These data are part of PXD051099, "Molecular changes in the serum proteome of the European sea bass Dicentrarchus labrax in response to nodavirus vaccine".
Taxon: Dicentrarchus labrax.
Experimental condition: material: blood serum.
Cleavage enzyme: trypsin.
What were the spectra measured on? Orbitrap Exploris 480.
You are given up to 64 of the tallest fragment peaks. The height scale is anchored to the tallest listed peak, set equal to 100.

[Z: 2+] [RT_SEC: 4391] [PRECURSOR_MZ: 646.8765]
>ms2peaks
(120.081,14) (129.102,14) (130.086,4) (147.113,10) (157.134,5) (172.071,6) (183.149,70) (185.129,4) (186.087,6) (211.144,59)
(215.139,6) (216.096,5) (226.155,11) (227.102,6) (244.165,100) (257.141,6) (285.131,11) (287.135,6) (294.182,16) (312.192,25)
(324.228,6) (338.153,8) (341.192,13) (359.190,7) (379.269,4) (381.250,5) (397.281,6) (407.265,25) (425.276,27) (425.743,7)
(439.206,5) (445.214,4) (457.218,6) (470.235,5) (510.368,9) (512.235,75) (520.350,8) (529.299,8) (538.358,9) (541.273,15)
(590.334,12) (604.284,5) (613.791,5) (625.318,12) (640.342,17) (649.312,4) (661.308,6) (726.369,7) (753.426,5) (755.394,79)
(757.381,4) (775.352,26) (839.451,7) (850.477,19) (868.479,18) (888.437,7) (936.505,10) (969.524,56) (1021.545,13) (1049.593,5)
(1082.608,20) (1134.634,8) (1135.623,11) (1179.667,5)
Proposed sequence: LPITLPEGIDPK
Est. probability: 0.99
Elemental formula: C60H101N13O18; Calculated mass: 1291.7388 Da; Precursor error: -0.2 ppm; Intensity explained: 70%; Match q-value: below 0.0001; Protein match: B30.2/SPRY domain-containing protein (si:ch211-14a17.10, A0A8P4GA14); Protein positions: 49-60; Species: Dicentrarchus labrax; Measured neutral mass: 1291.738 Da
Fragment matches: 129.10 is y1-18 | 130.09 is y1-17 | 147.11 is y1 | 183.15 is a2 | 211.14 is b2 | 215.14 is int(IT) | 226.16 is y2-18 | 227.10 is int(PE) | 244.17 is y2 | 294.18 is int(PIT-18) | 312.19 is int(PIT) | 324.23 is b3 | 359.19 is y3 | 397.28 is a4 | 407.27 is b4-18 | 425.28 is b4 | 510.37 is a5 | 512.24 is int(PEGID) | 520.35 is b5-18 | 529.30 is y5 | 538.36 is b5 | 590.33 is y11^2 | 755.39 is y7 | 868.48 is y8 | 969.52 is y9 | 1049.59 is b10 | 1082.61 is y10 | 1179.67 is y11